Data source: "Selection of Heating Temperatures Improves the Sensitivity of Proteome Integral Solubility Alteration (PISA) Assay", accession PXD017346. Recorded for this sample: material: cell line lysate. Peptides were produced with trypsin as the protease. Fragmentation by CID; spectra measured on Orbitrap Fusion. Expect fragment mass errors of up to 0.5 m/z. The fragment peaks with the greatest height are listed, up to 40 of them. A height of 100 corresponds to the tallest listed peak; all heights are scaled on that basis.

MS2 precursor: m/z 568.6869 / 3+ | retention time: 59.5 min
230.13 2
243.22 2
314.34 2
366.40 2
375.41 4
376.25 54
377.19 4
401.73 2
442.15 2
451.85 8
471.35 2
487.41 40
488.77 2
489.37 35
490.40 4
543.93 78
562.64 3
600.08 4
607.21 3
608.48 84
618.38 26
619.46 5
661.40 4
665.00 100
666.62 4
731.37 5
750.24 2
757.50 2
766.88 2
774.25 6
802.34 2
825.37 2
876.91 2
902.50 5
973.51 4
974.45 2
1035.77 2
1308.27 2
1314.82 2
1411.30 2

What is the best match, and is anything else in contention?
1. [TMT6plex]-VQGFLQALELK[TMT6plex] (0.99)

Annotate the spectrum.
376.25: y1+, 377.19: y1+ isotope, 451.85: b6++, 471.35: y2-H2O+, 487.41: b7++, 489.37: y2+, 490.40: y2+ isotope, 543.93: b8++, 562.64: prec-H2O+++, 608.48: b9++, 618.38: y3+, 619.46: y3+ isotope, 661.40: b4+, 665.00: b10++, 731.37: y4+, 902.50: b6+, 973.51: b7+, 974.45: b7+ isotope

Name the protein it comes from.
Dehydrodolichyl diphosphate synthase complex subunit DHDDS (DHDDS, Q86SQ9), residues 310 to 320.

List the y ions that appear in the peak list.
y1, y2, y3 and y4.

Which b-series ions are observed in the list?
b4, b6, b7, b8, b9 and b10.

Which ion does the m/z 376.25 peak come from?
It is y1+ at m/z 376.25: the last residue (K), charge 1+.